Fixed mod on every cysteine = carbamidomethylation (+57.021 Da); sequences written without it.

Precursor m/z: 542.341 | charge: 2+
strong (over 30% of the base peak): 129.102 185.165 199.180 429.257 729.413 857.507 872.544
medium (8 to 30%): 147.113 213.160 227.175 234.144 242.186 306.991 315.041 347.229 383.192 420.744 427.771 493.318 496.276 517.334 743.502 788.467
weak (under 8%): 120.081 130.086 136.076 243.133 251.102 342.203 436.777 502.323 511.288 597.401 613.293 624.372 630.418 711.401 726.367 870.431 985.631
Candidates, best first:
1. IIKPDAVISK	99%
Modified residues: none; Molecular formula: C50H90N12O14; Calculated mass: 1082.6699 Da; Explained intensity: 71%; Bonds covered: 6 of 9; Source protein: Thioredoxin domain-containing protein 3 (NME8, Q8N427); Location: 159-168; Species: Homo sapiens
Assignments:
729.413 → y7
129.102 → y1-H2O
429.257 → y8^2+
199.180 → a2
857.507 → y8
185.165 → int VI-CO
213.160 → int VI
383.192 → int PDAV
234.144 → y2
227.175 → b2
147.113 → y1
496.276 → int PDAVI
242.186 → int IK
347.229 → y3
420.744 → y8-NH3^2+
517.334 → y5
711.401 → y7-H2O
130.086 → y1-NH3

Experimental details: Origin (species): Homo sapiens. Ion dissociation was performed by HCD.